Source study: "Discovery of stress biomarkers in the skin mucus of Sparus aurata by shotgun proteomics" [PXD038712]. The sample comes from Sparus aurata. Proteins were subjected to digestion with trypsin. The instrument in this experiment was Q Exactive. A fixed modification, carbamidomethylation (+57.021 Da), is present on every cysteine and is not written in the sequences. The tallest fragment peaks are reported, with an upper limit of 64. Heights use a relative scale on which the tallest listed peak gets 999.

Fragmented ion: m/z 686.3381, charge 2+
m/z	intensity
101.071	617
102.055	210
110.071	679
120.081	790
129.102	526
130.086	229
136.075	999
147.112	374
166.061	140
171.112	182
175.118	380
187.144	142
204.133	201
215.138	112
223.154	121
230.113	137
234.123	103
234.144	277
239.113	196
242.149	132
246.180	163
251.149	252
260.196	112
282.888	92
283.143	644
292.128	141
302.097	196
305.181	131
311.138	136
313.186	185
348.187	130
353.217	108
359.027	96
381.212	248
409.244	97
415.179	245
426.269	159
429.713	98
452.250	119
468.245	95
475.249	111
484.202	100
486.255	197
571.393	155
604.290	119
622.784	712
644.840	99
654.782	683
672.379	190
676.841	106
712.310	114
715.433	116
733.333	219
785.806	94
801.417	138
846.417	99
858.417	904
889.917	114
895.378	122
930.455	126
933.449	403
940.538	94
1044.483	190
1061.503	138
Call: LGEDVPEEQLDK
Est. probability: 90%
Modifications: none
Monoisotopic mass: 1370.6565 Da
Precursor error: +3.7 ppm
Bond coverage: 4 of 11
Precursor neutral mass: 1370.662 Da
Order not fixed by the main ion series: L1-G2, E3-D4, P6-D11
Fragment assignments:
  147.11 y1 +K
  858.42 y7
  429.71 y7(2+)
  171.11 b2 +LG
  415.18 b4 +ED
  129.10 y1-H2O
  130.09 y1-NH3
  486.26 y4-NH3
  101.07 Imm-Q
  102.06 Imm-E
Probably mixed in: FYQSLEENDVK (2+), giving y2 246.18, b2 311.14, y4 475.25, y5 604.29, y6 733.33, y7 846.42, y8 933.45, y9 1061.50